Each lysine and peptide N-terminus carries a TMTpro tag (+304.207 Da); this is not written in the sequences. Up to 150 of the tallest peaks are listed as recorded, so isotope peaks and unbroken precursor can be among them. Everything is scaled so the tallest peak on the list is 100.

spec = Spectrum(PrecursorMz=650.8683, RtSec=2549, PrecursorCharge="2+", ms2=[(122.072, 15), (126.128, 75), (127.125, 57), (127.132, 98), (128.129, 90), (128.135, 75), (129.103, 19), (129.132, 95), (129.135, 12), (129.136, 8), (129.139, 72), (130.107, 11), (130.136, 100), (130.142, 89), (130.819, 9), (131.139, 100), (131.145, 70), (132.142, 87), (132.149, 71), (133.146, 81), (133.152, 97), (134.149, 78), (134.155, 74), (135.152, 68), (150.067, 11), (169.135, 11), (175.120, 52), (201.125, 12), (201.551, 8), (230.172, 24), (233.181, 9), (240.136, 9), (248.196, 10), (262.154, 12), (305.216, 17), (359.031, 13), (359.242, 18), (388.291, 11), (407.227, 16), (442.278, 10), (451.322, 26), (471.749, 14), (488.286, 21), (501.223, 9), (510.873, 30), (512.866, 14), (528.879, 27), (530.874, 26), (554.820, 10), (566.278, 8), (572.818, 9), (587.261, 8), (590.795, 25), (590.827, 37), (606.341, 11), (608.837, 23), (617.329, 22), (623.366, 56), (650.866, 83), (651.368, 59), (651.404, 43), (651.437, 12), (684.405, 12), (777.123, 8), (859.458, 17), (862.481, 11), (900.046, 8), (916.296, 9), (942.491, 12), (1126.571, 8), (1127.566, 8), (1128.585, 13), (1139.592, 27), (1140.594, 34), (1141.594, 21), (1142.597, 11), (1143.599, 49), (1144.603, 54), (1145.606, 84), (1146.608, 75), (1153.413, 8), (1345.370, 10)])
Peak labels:
reporter 130.14
reporter 131.14
reporter 127.13
reporter 133.15
reporter 129.13
reporter 128.13
reporter 130.14
reporter 132.14
prec++ 650.87
reporter 133.15
reporter 134.15
reporter 128.14
reporter 126.13
reporter 134.16
reporter 129.14
reporter 132.15
reporter 131.15
reporter 135.15
prec++ isotope 651.37
reporter 127.13
y1 175.12
y5 617.33
y4 488.29
y3 359.24
y7 859.46
intact tag 305.22
b4++ 407.23
b5++ 471.75
b3 684.41
b5 942.49
reporter 129.14
b1 442.28
reporter 129.14
Peptide call: HLEEEIAR, 0.95
PTMs: only the fixed ones; Monoisotopic mass: 1299.7108 Da; Bonds covered: 5 of 7; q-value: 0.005; Source protein: Mitofusin-1 (Mfn1, Q811U4); Protein's organism: Mus musculus; Precursor neutral mass: 1299.722 Da

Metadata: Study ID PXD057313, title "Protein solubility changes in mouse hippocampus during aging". The analysed material came from Mus musculus. Sample details: run type: fraction series; material: hippocampus; fraction: 20. Digest: trypsin. Measured on Orbitrap Exploris 480 (HCD).